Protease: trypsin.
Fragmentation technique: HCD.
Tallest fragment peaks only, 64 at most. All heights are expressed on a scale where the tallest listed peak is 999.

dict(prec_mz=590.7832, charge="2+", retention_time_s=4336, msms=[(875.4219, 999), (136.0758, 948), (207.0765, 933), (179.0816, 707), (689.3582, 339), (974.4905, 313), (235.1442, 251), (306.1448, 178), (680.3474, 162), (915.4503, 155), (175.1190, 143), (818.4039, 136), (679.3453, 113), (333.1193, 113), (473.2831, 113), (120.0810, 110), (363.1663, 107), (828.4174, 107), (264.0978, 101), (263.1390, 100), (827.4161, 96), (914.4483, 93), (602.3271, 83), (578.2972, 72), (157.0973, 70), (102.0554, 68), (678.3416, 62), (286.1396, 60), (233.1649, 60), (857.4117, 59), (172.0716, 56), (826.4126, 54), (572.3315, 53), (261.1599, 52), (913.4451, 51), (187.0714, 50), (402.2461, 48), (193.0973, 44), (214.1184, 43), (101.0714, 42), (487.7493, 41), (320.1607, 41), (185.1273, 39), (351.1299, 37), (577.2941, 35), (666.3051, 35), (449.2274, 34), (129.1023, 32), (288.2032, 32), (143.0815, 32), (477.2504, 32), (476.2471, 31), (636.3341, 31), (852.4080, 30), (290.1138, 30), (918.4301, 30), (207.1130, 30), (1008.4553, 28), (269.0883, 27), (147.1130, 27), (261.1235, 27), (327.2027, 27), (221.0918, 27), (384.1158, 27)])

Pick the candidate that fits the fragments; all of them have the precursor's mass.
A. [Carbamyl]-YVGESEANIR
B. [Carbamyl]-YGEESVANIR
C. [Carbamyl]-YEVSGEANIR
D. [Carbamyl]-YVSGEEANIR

The answer is A.

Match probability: 99%
Fragment assignments:
102.0554  imm(E)
129.1023  int(VG-CO)
136.0758  imm(Y)
157.0973  int(VG)
175.1190  y1
179.0816  a1
187.0714  int(GE)
207.0765  b1
286.1396  int(VGE)
288.2032  y2
306.1448  b2
363.1663  b3
402.2461  y3
473.2831  y4
487.7493  y9++
602.3271  y5
689.3582  y6
818.4039  y7
857.4117  y8-H2O
875.4219  y8
974.4905  y9